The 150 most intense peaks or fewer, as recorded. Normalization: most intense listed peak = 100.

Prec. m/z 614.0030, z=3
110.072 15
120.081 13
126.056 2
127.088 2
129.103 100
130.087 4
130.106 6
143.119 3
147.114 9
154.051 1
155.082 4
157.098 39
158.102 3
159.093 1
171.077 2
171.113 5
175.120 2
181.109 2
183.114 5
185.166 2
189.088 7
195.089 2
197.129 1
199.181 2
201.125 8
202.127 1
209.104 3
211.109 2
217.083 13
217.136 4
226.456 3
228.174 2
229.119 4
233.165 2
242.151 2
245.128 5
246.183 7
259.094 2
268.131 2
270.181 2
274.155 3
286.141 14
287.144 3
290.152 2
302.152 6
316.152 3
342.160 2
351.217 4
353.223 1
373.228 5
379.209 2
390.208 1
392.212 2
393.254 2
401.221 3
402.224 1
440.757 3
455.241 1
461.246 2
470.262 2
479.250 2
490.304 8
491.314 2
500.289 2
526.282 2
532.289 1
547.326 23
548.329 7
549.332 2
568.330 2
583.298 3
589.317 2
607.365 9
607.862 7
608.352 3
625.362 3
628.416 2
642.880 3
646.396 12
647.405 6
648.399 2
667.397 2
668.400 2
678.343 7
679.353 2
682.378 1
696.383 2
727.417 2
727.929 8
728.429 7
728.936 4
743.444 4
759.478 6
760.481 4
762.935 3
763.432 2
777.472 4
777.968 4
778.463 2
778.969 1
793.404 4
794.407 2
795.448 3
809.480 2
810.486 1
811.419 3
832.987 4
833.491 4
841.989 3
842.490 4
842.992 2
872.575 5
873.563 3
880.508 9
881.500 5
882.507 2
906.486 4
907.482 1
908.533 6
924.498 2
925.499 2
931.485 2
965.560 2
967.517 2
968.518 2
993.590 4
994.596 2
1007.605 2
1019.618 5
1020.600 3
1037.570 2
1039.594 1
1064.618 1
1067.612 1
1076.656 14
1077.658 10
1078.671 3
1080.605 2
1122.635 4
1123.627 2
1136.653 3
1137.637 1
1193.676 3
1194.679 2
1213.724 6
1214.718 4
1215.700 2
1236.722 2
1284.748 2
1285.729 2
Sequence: SEVAAFLEIHDIAGLVR
Assignment confidence: 90%
PTMs: none
Calculated monoisotopic mass: 1838.9890 Da
Cleavages seen: 9 of 16
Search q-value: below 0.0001
Measured neutral mass: 1838.987 Da
Residues whose order the peaks leave open: S1-E2, A5-L7, I12-V16
Peak assignments:
110.072 imm. H
120.081 imm. F
175.120 y1
189.088 a2
217.083 b2
316.152 b3
440.757 y8^2
628.416 y6
727.417 y13^2
743.444 y7
762.935 y14^2
763.432 y14^2 isotope
880.508 y8
993.590 y9
994.596 y9 isotope
1122.635 y10
Probable second peptide in the scan: GVEVGLAHGFLLVGPFVK/3 at m/z 613.69, with y1 147.114, b2 157.098, y2 246.183, b3 286.141, y3 393.254, y4 490.304, y5 547.326, y6 646.396, y7 759.478, y10 1076.656, b12 1193.676, y11 1213.724, y12 1284.748

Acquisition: Cleaved with trypsin. Fragmentation used: HCD.